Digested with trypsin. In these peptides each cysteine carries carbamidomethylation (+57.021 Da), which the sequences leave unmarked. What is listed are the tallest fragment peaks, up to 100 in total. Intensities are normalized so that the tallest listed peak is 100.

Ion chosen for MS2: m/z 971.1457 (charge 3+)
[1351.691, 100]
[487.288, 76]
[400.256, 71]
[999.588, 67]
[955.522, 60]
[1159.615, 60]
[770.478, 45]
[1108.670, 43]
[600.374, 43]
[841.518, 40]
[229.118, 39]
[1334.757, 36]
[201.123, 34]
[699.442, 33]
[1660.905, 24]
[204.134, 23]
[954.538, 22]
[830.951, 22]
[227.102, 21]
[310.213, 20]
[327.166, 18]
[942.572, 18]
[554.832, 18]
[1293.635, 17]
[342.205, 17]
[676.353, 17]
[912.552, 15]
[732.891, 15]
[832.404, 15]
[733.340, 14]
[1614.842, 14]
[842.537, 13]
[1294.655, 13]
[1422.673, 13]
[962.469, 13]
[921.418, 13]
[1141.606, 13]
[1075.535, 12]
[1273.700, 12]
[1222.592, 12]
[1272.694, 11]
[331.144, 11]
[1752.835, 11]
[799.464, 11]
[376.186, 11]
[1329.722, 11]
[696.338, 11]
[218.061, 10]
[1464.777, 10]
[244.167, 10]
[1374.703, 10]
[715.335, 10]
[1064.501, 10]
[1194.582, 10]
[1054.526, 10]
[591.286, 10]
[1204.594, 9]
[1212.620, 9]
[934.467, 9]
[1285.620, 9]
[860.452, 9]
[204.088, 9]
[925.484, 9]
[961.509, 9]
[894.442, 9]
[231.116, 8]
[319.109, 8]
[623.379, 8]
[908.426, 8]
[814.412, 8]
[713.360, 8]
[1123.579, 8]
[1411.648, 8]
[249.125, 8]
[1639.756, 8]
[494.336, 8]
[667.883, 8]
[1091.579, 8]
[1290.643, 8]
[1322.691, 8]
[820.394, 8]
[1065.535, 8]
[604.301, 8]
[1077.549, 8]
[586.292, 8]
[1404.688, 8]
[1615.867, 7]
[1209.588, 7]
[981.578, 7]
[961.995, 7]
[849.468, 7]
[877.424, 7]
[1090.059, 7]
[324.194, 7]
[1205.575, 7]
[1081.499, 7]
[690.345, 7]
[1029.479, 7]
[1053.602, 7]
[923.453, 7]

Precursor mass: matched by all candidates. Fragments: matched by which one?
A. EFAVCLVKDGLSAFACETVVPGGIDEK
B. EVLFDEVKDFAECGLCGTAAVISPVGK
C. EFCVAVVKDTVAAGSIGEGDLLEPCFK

B. Ion types: b and y; matched: 1 for A, 25 for B and 1 for C.

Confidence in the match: 99%
Peak labels:
m/z 204.134: y2
m/z 400.256: y4
m/z 487.288: y5
m/z 600.374: y6
m/z 699.442: y7
m/z 770.478: y8
m/z 841.518: y9
m/z 942.572: y10
m/z 999.588: y11
m/z 1159.615: y12
m/z 1272.694: y13
m/z 1329.722: y14
m/z 1090.059: y21²⁺
m/z 1285.620: y24²⁺
m/z 229.118: b2
m/z 342.205: b3
m/z 604.301: b5
m/z 733.340: b6
m/z 832.404: b7
m/z 1075.535: b9
m/z 1222.592: b10
m/z 1293.635: b11
m/z 1422.673: b12
m/z 1639.756: b14
m/z 1752.835: b15
m/z 981.578: y11-H2O
m/z 1141.606: y12-H2O
m/z 324.194: b3-H2O
m/z 586.292: b5-H2O
m/z 715.335: b6-H2O
m/z 814.412: b7-H2O
m/z 1204.594: b10-H2O
m/z 1205.575: b10-NH3
m/z 1404.688: b12-H2O
m/z 201.123: a2
m/z 218.061: int(CG)
m/z 319.109: int(CGT)
m/z 331.144: int(CGL)
m/z 376.186: int(LFD)
m/z 1273.700: y13+i